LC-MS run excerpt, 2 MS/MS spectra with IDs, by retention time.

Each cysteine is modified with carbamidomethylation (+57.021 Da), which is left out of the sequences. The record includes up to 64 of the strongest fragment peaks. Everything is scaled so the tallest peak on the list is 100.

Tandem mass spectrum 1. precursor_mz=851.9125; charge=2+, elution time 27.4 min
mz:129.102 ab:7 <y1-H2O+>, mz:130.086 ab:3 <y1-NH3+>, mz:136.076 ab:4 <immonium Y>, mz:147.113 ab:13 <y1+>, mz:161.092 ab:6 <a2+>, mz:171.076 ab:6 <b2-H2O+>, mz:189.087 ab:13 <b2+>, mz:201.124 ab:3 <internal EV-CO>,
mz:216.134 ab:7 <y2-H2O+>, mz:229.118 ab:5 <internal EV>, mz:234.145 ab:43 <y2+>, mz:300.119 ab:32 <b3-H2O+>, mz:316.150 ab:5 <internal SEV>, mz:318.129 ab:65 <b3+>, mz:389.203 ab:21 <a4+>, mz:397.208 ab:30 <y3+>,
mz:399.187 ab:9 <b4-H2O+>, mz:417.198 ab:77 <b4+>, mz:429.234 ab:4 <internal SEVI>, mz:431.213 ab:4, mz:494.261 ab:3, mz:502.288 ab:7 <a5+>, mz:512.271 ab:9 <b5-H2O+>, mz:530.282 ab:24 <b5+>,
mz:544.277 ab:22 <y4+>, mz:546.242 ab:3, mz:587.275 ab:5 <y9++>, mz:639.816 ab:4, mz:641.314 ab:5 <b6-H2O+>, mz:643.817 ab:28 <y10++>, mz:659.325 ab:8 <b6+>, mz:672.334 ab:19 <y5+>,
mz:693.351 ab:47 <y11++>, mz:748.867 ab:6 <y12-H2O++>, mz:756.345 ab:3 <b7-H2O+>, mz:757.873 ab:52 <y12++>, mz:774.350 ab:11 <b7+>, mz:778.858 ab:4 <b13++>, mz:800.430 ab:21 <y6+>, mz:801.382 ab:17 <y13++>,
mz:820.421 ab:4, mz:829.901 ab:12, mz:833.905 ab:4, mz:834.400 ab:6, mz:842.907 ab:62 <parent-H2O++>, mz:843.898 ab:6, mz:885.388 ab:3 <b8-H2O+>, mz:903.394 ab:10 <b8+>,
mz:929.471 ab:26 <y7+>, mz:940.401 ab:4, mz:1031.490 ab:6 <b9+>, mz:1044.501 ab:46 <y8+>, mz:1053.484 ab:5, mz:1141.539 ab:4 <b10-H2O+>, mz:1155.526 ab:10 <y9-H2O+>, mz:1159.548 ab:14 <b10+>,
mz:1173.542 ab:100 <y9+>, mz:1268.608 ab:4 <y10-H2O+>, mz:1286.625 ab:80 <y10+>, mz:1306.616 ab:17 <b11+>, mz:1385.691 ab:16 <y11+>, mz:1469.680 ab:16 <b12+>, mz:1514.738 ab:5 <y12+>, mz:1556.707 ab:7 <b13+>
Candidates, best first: {"TSEVIEDEKQFYSK": "99%"}
Precursor mass error: +0.4 ppm
Bonds covered: 13 of 13

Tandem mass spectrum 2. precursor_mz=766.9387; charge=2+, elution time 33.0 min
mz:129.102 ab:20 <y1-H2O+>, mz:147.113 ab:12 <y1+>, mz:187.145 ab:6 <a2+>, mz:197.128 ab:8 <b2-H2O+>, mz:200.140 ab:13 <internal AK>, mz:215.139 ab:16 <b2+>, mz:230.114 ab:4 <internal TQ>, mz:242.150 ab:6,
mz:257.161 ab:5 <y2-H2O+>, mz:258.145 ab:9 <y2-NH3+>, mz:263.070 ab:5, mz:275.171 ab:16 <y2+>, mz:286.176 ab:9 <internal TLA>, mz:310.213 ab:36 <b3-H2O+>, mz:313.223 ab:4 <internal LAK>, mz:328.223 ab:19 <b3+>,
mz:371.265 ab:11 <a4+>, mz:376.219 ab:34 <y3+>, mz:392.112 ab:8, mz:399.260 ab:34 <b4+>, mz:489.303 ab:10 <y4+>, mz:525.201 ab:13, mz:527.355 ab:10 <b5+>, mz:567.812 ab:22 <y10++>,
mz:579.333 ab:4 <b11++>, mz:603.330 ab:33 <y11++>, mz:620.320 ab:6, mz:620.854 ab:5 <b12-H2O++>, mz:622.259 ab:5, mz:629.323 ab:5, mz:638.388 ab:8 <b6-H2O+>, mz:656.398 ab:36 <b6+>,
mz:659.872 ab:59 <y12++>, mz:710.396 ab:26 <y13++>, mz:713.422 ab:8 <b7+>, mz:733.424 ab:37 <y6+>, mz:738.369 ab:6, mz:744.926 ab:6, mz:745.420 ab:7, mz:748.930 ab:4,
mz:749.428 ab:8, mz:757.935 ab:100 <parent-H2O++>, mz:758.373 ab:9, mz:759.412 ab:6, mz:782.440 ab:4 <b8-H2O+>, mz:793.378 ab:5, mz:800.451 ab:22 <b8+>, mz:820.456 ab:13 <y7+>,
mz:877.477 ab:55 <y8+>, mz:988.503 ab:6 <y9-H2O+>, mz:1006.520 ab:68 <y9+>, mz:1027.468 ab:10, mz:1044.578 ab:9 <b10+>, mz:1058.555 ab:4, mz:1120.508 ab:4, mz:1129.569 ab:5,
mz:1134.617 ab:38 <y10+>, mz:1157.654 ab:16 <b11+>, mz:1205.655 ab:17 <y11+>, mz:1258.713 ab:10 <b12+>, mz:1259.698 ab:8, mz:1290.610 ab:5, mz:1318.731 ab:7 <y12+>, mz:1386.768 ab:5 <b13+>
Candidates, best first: {"LTLAKEGSPFLTQK": "99%"}
Precursor mass error: +1.2 ppm
Bonds covered: 12 of 13

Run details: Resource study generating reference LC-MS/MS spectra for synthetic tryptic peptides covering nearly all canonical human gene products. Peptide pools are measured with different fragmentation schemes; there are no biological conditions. Experimental condition: run type: standard. MS2 fragmentation method: HCD. Origin: chemical peptide synthesis.